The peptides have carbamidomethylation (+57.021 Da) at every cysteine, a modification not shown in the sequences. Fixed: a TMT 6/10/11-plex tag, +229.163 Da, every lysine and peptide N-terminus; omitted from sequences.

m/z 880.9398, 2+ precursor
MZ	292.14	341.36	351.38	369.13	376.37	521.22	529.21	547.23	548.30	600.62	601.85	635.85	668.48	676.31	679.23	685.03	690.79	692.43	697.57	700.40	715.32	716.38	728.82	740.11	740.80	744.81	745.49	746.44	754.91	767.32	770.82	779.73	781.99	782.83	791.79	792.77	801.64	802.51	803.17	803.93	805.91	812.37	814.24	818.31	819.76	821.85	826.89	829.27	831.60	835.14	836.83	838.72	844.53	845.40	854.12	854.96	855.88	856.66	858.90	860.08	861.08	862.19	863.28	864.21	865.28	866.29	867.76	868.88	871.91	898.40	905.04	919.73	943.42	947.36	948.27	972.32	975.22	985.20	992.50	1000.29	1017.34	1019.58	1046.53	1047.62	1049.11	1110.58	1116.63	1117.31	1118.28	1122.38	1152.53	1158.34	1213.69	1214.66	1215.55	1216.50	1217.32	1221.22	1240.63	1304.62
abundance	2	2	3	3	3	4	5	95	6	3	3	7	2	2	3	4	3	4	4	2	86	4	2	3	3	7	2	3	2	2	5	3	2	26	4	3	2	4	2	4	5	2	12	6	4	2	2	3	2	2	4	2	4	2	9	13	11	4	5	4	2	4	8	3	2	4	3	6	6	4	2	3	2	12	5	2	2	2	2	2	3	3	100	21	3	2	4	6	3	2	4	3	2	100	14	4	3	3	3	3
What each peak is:
mz,ion
292.14,y2
547.23,y5
715.32,y7
814.24,y8
943.42,y9
1240.63,y12
521.22,b3
818.31,b6
947.36,b7
1046.53,b8
1214.66,b10
529.21,y5-H2O
548.30,y5 M+1
716.38,y7 M+1
948.27,b7 M+1
1047.62,b8 M+1
1215.55,b10 M+1
Ranked matches:
- GFSPAEEVPAPGTLC [0.75]
Precursor neutral mass: 1759.865 Da

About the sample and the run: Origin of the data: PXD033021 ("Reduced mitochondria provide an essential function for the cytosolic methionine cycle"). Sample: Paratrimastix pyriformis. The study maps the subcellular proteome of the free-living anaerobic flagellate Paratrimastix pyriformis, which has reduced mitochondria, using LOPIT. Differential centrifugation fractions were TMT-labelled, pooled into one multiplex and split into high-pH reversed-phase fractions, to assign proteins to organelles including those of one-carbon folate metabolism. The sample: material: cells; tmt channels: differential centrifugation subcellular fractions (LOPIT). The sample was digested using trypsin. Acquisition details: instrument Orbitrap Fusion, fragmentation CID. Fragment masses are of low resolution, good to about 0.5 m/z.